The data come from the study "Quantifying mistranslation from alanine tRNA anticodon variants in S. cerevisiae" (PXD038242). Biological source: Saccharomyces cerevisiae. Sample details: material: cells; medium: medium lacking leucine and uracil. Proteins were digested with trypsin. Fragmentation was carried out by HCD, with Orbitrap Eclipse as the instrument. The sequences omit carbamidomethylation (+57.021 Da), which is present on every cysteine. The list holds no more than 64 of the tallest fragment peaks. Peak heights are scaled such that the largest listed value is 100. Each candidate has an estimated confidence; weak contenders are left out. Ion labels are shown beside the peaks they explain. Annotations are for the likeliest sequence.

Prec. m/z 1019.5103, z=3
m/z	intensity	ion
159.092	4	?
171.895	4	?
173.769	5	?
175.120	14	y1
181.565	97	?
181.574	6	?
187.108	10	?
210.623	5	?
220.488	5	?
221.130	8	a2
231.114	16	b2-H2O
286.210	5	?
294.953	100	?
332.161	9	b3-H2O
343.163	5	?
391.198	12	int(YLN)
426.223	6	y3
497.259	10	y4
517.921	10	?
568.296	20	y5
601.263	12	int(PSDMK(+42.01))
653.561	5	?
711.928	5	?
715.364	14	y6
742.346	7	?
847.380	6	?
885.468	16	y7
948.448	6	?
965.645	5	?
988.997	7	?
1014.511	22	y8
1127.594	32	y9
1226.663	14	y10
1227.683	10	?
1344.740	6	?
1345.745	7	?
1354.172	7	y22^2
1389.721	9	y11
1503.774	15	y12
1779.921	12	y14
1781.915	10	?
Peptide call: FTTPSDMK(+42.01)NNVYLNYVLEK(+42.01)FAANHR
Probability correct: 85%
Elemental formula: C138H206N36O41S
Precursor error: +7.5 ppm
Explained intensity: 43%
Taxon: Saccharomyces cerevisiae
Order taken from the database: F1-T3, P4-V11, Y12-L13, N23-H24